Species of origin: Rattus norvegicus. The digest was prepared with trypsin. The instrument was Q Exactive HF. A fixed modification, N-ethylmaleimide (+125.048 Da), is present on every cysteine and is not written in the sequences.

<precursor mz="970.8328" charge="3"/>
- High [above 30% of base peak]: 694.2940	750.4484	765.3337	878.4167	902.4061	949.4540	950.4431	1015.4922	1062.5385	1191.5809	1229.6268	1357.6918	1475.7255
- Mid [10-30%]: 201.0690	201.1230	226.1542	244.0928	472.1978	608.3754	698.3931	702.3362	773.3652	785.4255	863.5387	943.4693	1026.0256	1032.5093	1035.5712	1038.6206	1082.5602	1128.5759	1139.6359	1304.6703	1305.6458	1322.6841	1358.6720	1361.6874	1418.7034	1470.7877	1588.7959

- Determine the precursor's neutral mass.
  A neutral mass of 2909.477 Da follows from (m/z − 1.00728) × 3.

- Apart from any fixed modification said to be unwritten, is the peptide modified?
  No.

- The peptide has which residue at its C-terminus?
  Arginine, R.

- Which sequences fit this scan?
  SPKPVVAAISGSCLGGGLELAIACQYR
Match probability: 0.99

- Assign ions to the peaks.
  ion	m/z
internal-IS	201.12
internal-PK	226.15
b6	608.38
y4	694.29
b8	750.45
y5	765.33
b9	863.54
y6	878.42
y7	949.45
y8	1062.54
y9	1191.58
y10	1304.67
b13-17	1305.65
b13	1322.68
y11	1361.69
y12	1418.70
y13	1475.73

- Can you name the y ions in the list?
  y4, y5, y6, y7, y8, y9, y10, y11, y12 and y13.

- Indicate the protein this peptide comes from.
  Trifunctional enzyme subunit alpha, mitochondrial (Hadha, Q64428), residues 133 to 159 (other genes whose proteins hold it: 1).

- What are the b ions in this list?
  b6, b8, b9 and b13.

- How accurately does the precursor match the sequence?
  Using the theoretical m/z of 970.8333, one obtains an error of -0.5 ppm.